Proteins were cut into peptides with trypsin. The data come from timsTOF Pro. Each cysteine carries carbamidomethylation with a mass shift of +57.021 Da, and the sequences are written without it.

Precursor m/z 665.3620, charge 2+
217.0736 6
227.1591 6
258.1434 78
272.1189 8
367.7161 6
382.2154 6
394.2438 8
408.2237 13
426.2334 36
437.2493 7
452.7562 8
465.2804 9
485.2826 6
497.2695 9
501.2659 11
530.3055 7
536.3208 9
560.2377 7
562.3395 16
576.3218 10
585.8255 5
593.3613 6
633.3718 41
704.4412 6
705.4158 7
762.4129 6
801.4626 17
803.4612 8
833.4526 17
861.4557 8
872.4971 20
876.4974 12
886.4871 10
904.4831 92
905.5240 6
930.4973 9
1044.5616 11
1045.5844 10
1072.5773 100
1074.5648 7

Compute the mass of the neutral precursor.
The neutral mass is 1328.709 Da, from (m/z − 1.00728) × 2.

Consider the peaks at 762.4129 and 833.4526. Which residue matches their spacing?
The separation is 71.0397, consistent with alanine (A) at residue mass 71.0371.

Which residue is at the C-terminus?
Alanine, symbol A.

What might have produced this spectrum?
AEAPKPAPAAPAPAA
Assignment confidence: confident
Runners-up: nothing close

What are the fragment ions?
258.1434 y3; 272.1189 b3; 394.2438 internal APKP; 408.2237 b9-H2O 2+; 426.2334 y5; 497.2695 b5; 501.2659 b11 2+; 576.3218 b6-H2O; 762.4129 b8; 833.4526 b9; 886.4871 b10-H2O; 904.4831 b10; 1072.5773 b12